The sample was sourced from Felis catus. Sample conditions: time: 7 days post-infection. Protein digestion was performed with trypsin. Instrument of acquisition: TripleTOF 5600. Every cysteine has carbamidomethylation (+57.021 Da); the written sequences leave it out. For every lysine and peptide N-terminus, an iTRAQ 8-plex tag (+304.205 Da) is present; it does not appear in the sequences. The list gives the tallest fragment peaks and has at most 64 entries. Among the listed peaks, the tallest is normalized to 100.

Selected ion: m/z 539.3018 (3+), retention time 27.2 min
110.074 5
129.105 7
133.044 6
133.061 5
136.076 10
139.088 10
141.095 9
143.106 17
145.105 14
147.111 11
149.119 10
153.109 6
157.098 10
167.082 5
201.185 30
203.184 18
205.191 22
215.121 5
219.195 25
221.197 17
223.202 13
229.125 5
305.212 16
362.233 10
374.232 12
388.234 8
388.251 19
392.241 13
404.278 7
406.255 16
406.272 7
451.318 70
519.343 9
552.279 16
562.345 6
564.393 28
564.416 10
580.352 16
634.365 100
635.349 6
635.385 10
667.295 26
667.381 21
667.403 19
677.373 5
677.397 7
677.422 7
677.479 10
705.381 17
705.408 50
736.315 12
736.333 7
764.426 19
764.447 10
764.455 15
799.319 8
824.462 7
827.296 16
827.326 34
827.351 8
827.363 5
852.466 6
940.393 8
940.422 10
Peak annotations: y1+ at 451.318 | y2+ at 580.352 | y3+ at 667.403 | y4+ at 764.447 | b1+ at 406.255 | b2+ at 519.343 | b3+ at 634.365 | b4+ at 705.408 | b5+ at 852.466 | y2-H2O+ at 562.345 | whole tag at 305.212
Suggested sequence: TLDAFPSEK - 90%
Chemical formula: C59[13C]14H118N16[15N]2O22 | Error: -15.0 ppm | Intensity explained: 33% | Cleavages seen: 8 of 8 | From protein: Serine/threonine-protein phosphatase CPPED1 (CPPED1, A0ABI7WIN5) | Protein positions: 17-25 | Precursor neutral mass: 1614.884 Da | Stretches of unproven order: none